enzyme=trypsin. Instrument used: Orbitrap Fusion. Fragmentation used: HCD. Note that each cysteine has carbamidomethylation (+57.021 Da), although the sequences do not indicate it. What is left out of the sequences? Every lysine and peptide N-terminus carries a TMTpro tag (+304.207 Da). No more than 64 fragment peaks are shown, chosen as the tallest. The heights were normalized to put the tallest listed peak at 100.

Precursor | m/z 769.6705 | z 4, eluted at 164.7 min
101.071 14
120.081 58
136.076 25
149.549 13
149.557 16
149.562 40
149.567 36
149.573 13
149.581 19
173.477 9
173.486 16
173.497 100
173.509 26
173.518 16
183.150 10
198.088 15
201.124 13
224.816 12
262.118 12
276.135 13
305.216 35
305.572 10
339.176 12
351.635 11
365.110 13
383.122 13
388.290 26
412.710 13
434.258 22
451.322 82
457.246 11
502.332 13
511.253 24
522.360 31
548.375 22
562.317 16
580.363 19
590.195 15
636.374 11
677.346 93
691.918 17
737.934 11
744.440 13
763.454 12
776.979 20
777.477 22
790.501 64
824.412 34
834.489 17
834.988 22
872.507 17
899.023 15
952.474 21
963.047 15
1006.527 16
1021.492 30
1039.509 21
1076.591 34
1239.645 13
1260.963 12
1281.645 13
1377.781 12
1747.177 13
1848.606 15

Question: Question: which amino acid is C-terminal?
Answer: Residue: lysine (K).

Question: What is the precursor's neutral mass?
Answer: With 1.00728 as the proton mass, (m/z − 1.00728) × 4 = 3074.653 Da.

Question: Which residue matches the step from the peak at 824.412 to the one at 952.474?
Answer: The observed gap, 128.062, agrees with the residue mass of glutamine (Q), 128.059.

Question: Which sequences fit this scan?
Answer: EQDFQSLQQDGLCKPLEK (prob. 99%)

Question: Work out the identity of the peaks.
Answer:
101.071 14 Q immonium
120.081 58 F immonium
136.076 25 ?
149.549 13 ?
149.557 16 ?
149.562 40 ?
149.567 36 ?
149.573 13 ?
149.581 19 ?
173.477 9 ?
173.486 16 ?
173.497 100 ?
173.509 26 ?
173.518 16 ?
183.150 10 ?
198.088 15 ?
201.124 13 ?
224.816 12 ?
262.118 12 ?
276.135 13 ?
305.216 35 whole tag
305.572 10 ?
339.176 12 ?
351.635 11 ?
365.110 13 ?
383.122 13 ?
388.290 26 ?
412.710 13 ?
434.258 22 b1
451.322 82 y1
457.246 11 ?
502.332 13 ?
511.253 24 ?
522.360 31 ?
548.375 22 ?
562.317 16 b2
580.363 19 y2
590.195 15 ?
636.374 11 ?
677.346 93 b3
691.918 17 y6++
737.934 11 ?
744.440 13 ?
763.454 12 ?
776.979 20 y8++
777.477 22 y8++ isotope
790.501 64 y4
824.412 34 b4
834.489 17 y9++
834.988 22 y9++ isotope
872.507 17 ?
899.023 15 ?
952.474 21 b5
963.047 15 ?
1006.527 16 ?
1021.492 30 b6-H2O
1039.509 21 b6
1076.591 34 ?
1239.645 13 b16-H2O++
1260.963 12 ?
1281.645 13 ?
1377.781 12 ?
1747.177 13 ?
1848.606 15 ?

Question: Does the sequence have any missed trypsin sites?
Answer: Zero missed sites.

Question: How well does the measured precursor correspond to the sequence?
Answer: Taking 769.6705 as the calculated m/z, the error equals 0.0 ppm.

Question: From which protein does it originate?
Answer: DNA segment, Chr 17, human D6S56E 5 (D17H6S56E-5, A0ABJ3HKP8), residues 525 to 542.

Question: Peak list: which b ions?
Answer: b1, b2, b3, b4, b5 and b6.